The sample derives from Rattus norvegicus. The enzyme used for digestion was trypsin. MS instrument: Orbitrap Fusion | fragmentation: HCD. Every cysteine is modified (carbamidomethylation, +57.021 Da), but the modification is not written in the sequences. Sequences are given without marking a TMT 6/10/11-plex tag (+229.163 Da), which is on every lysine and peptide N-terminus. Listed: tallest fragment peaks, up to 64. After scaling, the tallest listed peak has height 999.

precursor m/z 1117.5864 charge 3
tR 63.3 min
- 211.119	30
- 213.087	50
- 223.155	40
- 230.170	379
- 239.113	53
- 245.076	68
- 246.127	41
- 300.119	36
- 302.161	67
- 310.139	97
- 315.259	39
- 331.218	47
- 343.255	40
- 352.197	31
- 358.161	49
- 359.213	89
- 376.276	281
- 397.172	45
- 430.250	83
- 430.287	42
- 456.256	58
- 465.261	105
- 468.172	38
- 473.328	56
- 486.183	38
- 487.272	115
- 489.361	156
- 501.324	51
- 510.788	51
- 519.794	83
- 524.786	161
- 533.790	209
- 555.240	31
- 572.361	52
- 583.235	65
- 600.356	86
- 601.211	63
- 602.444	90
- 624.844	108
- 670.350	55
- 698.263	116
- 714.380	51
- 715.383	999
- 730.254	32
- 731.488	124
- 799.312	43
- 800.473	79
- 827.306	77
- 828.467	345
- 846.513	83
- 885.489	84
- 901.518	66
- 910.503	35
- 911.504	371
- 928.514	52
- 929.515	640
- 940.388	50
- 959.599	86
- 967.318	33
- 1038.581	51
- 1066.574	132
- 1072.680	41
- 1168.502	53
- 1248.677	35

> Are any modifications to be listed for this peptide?
None.

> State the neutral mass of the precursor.
Mass (neutral) 3349.737 Da, computed as (m/z − 1.00728) × 3.

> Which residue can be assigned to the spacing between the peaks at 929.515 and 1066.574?
The gap amounts to 137.059; the matching residue is histidine (H) at residue mass 137.059.

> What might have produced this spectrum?
EAGLDITHICLPPDSGEDEIIDEILK
Match probability: 99%

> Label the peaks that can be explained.
  715.383 b5
  929.515 b7
  230.170 intact tag
  911.504 b7-H2O
  828.467 b6
  376.276 y1
  533.790 b8++
  524.786 b8-H2O++
  489.361 y2
  1066.574 b8
  731.488 y4
  487.272 b3
  310.139 internal PPD
  602.444 y3
  359.213 b1
  600.356 b4
  959.599 y6
  846.513 y5
  430.250 b2
  800.473 a6
  245.076 internal ED
  901.518 a7
  583.235 internal PPDSGE
  601.211 internal PDSGED
  670.350 b10++
  239.113 internal TH
  572.361 a4
  1038.581 a8
  213.087 internal PD
  358.161 internal DEI
  331.218 a1
  397.172 internal PPDS
  1072.680 y7
  486.183 internal PDSGE
  300.119 internal PDS
  352.197 internal ITH
  211.119 internal TH-CO